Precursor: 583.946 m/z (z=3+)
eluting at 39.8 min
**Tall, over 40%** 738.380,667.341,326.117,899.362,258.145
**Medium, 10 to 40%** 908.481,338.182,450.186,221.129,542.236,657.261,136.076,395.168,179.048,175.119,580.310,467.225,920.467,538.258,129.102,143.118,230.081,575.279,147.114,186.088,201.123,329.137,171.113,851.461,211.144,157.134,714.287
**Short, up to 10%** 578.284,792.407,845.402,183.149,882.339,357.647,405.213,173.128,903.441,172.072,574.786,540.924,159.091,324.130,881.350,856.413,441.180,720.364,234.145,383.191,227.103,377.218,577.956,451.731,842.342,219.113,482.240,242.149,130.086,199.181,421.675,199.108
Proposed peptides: {"HGEAFN[Deamidated]GQGLASLEYR": 0.99}
Modified residues: deamidation on N6
Intensity explained: 62%
Bonds covered: 14 of 15
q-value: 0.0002
Source protein: Apolipophorin (PSYICH_LOCUS3168, A0A9P0CET2)
Location: 1554-1569
Species: Psylliodes chrysocephalus
Measured neutral mass: 1748.816 Da
Residues whose order the peaks leave open: G2-E3
Assigned peaks:
y1: 175.119
y2: 338.182
y3: 467.225
y4: 580.310
y5: 667.341
y6: 738.380
y7: 851.461
y8: 908.481
y15^3: 538.258
b3: 324.130
b4: 395.168
b5: 542.236
b6: 657.261
b6^2: 329.137
b7: 714.287
b7^2: 357.647
b8: 842.342
b8^2: 421.675
b9: 899.362
b9^2: 450.186
y6-H2O: 720.364
b9-H2O: 881.350
b9-NH3: 882.339
b9-H2O^2: 441.180
internal GL-CO: 143.118
internal GL: 171.113
internal SL-CO: 173.128
internal GQ: 186.088
internal SL: 201.123
internal AF: 219.113
internal GLA: 242.149
immonium Y: 136.076

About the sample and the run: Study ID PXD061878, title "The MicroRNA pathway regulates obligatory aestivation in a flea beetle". The sample was sourced from Psylliodes chrysocephalus. Conditions of this sample: material: whole body, adult females (pool of 4). Protease for the digest: trypsin. Precursors were fragmented using HCD; instrument: Q Exactive.